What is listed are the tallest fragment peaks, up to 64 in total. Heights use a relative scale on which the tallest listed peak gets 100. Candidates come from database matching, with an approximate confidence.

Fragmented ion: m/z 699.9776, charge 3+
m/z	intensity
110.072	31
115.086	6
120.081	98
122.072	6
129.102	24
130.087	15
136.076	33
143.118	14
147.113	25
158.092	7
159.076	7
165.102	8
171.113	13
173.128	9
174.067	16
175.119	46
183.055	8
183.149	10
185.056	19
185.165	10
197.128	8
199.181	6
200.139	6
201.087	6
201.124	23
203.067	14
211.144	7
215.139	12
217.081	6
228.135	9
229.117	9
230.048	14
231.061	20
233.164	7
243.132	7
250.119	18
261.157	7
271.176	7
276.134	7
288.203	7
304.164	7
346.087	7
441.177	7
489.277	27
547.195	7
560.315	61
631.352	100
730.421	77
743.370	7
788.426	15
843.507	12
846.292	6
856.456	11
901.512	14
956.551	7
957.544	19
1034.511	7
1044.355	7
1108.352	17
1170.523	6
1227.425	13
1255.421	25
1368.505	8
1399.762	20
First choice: DDDTN[Deamidated]FHM[Oxidation]DFIVAASNLR
Match confidence: 0.95
Not ruled out: none
Elemental formula: C89H132N24O33S
Calculated mass: 2096.9109 Da
Bonds covered: 11 of 17
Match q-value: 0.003
Neutral mass: 2096.911 Da
Order not shown by the fragments: T4-H7, M8-D9, S15-N16
Identified fragments: 110.072 is immonium H | 120.081 is immonium F | 143.118 is internal VA-CO | 158.092 is y1-NH3 | 159.076 is internal AS | 171.113 is internal VA | 175.119 is y1 | 200.139 is internal NL-CO | 203.067 is a2 | 217.081 is internal DT | 228.135 is internal NL | 231.061 is b2 | 233.164 is internal FI-CO | 261.157 is internal FI | 271.176 is y2-NH3 | 288.203 is y2 | 346.087 is b3 | 489.277 is y4 | 547.195 is internal N[Deamidated]FHM[Oxidation] | 560.315 is y5 | 631.352 is y6 | 730.421 is y7 | 843.507 is y8 | 846.292 is b7 | 1044.355 is b9-CH4SO | 1108.352 is b9 | 1227.425 is a10 | 1255.421 is b10 | 1368.505 is b11

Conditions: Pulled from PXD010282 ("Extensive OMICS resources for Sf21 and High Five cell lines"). The study covers Spodoptera frugiperda and Trichoplusia ni. Sample details: strain: Sf21; material: cells; extract: tryptic peptides, high pH reversed-phase prefractionated; method: MaxQuant Andromeda peak list, HCD FTMS. Cleaved with trypsin. The software merged each recognised isotope cluster into one peak at charge 1.